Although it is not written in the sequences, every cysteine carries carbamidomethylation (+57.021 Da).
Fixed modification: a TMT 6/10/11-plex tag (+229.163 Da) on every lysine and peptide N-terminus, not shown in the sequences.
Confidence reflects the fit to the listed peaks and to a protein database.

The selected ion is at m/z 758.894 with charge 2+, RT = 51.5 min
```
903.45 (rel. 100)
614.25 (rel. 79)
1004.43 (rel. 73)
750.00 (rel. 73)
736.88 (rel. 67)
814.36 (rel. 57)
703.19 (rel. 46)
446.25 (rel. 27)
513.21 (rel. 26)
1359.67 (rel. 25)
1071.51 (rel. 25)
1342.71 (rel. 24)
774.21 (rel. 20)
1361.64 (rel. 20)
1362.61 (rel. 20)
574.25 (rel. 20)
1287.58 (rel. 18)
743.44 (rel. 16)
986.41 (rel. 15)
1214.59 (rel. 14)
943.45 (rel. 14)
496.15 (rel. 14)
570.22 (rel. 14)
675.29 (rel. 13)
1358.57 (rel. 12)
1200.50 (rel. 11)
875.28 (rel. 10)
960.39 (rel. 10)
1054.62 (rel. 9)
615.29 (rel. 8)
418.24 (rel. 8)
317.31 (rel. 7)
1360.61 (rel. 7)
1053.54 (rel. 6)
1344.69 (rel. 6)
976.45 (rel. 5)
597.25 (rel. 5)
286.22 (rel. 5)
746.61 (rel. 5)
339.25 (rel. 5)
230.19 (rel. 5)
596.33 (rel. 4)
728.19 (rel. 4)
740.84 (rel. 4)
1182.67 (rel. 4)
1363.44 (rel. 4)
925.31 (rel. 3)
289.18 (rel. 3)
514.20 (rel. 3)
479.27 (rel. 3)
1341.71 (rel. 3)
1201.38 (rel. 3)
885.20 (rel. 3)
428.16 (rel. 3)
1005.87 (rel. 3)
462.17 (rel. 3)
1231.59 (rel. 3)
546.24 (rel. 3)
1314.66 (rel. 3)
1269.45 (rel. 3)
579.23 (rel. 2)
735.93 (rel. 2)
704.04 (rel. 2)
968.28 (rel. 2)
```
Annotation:
513.21 → y4
614.25 → y5 +T
743.44 → y6 +E
814.36 → y7 +A
943.45 → y8 +E
1071.51 → y9 +Q
1200.50 → y10 +E
317.31 → b1 +S
446.25 → b2 +E
574.25 → b3 +Q
703.19 → b4 +E
774.21 → b5 +A
903.45 → b6 +E
1004.43 → b7 +T
1214.59 → b9 +PL
1342.71 → b10 +Q
286.22 → y2-NH3
496.15 → y4-NH3
596.33 → y5-H2O
597.25 → y5-NH3
925.31 → y8-H2O
1053.54 → y9-H2O
1054.62 → y9-NH3
1182.67 → y10-H2O
428.16 → b2-H2O
986.41 → b7-H2O
289.18 → a1
418.24 → a2
546.24 → a3
675.29 → a4
976.45 → a7
1314.66 → a10
750.00 → precursor-H2O^2+
514.20 → y4 M+1
615.29 → y5 M+1
704.04 → b4 M+1
1201.38 → y10 M+1
Best match: SEQEAETPLQR (prob. 99%)
Modifications: only the fixed ones
Chemical formula: C60[13C]4H106N17[15N]O24
Calculated monoisotopic mass: 1515.7732 Da
Intensity explained: 74%
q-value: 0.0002
Source protein: ATP-dependent RNA helicase (PAPYR_5797, A0ABQ8UGN2)
Protein positions: 901-911
Organism: Paratrimastix pyriformis

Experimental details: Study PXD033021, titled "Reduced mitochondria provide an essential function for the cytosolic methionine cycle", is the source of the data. The biological material was derived from Paratrimastix pyriformis. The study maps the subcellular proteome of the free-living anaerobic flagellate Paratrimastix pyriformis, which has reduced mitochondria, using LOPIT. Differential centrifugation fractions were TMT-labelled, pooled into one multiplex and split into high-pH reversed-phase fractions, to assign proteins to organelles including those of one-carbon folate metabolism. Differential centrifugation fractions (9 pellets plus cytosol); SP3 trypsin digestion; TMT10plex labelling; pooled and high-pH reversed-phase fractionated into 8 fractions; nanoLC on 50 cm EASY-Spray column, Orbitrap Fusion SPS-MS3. The sample: material: cells; tmt channels: differential centrifugation subcellular fractions (LOPIT). Proteins were cut into peptides with trypsin. The instrument was Orbitrap Fusion, and the fragmentation method was CID. Fragment tolerance: 0.5 m/z.